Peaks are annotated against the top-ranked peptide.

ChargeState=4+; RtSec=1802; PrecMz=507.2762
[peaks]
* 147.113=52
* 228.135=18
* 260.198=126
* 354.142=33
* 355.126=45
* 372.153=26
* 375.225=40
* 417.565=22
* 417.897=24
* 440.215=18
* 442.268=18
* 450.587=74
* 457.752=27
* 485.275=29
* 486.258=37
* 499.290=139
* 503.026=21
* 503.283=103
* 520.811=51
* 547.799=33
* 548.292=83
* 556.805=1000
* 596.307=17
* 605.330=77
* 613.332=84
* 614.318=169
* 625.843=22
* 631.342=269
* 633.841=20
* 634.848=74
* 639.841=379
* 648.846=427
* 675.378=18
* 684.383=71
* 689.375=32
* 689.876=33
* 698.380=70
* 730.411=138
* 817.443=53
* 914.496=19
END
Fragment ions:
y1 +K: 147.113
y2 +I: 260.198
y3 +D: 375.225
y4 +Q: 503.283
y5 +Q: 631.342
y6 +V: 730.411
y7 +S: 817.443
y8 +P: 914.496
y8++: 457.752
b7++: 442.268
b8++ +N: 499.290
b9++ +D: 556.805
b10++ +P: 605.330
b11++ +S: 648.846
b12++ +V: 698.380
y4-H2O: 485.275
y4-NH3: 486.258
y5-H2O: 613.332
y5-NH3: 614.318
b9-H2O++: 547.799
b9-NH3++: 548.292
b11-H2O++: 639.841
b12-H2O++: 689.375
precursor-NH3++++: 503.026
int(VQ): 228.135
int(QQD): 372.153
b12-H2O++ iso1: 689.876
What it could be:
1. RLIGRTWNDPSVQQDIK (prob. 99%)
Modifications: none; Backbone bonds with an ion: 10 of 16; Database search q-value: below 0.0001; Precursor neutral mass: 2025.076 Da

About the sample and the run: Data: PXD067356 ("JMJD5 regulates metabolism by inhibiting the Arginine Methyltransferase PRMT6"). The study covers Homo sapiens and Mus musculus. Sample details: genotype: JMJD5 catalytically dead mutant. Digestion: trypsin. Fragmentation by HCD; spectra measured on Orbitrap Fusion Lumos.